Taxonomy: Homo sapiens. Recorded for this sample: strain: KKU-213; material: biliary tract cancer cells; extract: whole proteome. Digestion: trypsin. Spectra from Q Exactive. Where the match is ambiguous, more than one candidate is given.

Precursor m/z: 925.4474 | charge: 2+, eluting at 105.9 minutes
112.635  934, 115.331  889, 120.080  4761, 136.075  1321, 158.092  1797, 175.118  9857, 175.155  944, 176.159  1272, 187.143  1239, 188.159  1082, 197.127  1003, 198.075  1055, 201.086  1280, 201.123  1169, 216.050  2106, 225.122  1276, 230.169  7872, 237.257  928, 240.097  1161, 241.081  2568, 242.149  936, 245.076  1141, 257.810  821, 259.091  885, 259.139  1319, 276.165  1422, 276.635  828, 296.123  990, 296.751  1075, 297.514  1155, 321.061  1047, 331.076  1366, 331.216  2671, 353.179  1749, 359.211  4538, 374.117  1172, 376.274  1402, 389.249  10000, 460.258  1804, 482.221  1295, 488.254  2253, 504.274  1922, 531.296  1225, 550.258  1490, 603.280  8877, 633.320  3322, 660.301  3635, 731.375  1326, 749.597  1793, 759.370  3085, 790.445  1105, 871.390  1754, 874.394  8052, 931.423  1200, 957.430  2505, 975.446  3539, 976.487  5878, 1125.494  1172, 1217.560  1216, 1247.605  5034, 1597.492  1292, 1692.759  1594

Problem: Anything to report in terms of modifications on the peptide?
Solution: Affirmative: a TMT 6/10/11-plex tag on the N-terminus.

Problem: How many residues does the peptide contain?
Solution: Its length is 14 residues.

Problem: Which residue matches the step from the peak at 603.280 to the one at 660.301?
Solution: With a residue mass of 57.021, glycine (G) matches the gap of 57.021.

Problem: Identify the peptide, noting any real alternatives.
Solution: (+229.16)-EEDGVDTIEEDLTR (near certain, 99%)

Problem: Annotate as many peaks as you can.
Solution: 158.092 y1-NH3, 175.118 y1, 230.169 whole tag, 241.081 int. EE-H2O, 245.076 int. ED, 259.091 int. EE, 259.139 y2-NH3, 276.165 y2, 331.216 a1, 359.211 b1, 374.117 int. EED, 389.249 y3, 460.258 a2, 488.254 b2, 504.274 y4, 603.280 b3, 633.320 y5, 660.301 b4, 731.375 a5, 759.370 b5, 874.394 b6, 957.430 b7-H2O, 975.446 b7, 976.487 y8, 1217.560 b9, 1247.605 y11

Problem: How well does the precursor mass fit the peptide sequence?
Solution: Expected m/z 925.4469; deviation +0.6 ppm.

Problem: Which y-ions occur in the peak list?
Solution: y1, y2, y3, y4, y5, y8 and y11.